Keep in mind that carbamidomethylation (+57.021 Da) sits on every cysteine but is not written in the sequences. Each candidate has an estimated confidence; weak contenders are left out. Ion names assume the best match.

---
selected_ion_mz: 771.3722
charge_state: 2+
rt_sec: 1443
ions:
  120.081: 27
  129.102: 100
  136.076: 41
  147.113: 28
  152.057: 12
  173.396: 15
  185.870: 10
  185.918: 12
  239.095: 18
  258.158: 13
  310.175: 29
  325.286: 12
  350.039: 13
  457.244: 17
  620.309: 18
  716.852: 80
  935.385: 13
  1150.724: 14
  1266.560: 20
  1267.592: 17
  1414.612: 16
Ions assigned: immonium F (120.08) | y1-H2O (129.10) | immonium Y (136.08) | y1 (147.11) | b2-H2O (258.16) | y2 (310.18) | y3 (457.24) | y4 (620.31) | y10 (1266.56)
Call: KFSGEMEIYFYK, 90%
Molecular formula: C74H104N14O20S
Theoretical neutral mass: 1540.7272 Da
Intensity explained: 56%
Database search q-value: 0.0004
Observed mass: 1540.730 Da

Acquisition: The study sought Arabidopsis apoplastic proteases that cleave bacterial flagellin at the C-terminus of the flg22 epitope. Proteins secreted into submerged culture medium were separated by native two-dimensional electrophoresis, active gel pieces were found with a fluorescence-quenching substrate and identified by in-gel digestion proteomics. Flagellin digests made with medium from wild-type and subtilase mutant plants were compared, and the leaf apoplast proteome was compared with the submerged culture medium proteome. Experimental condition: organism: Arabidopsis thaliana; strain: Columbia; material: native 2D gel piece of submerged culture medium; genotype: wild type; medium: B5 liquid medium with 1% sucrose; extract: in-gel Lys-C/trypsin digest. Protease used: trypsin. Fragmentation by HCD; spectra measured on Q Exactive.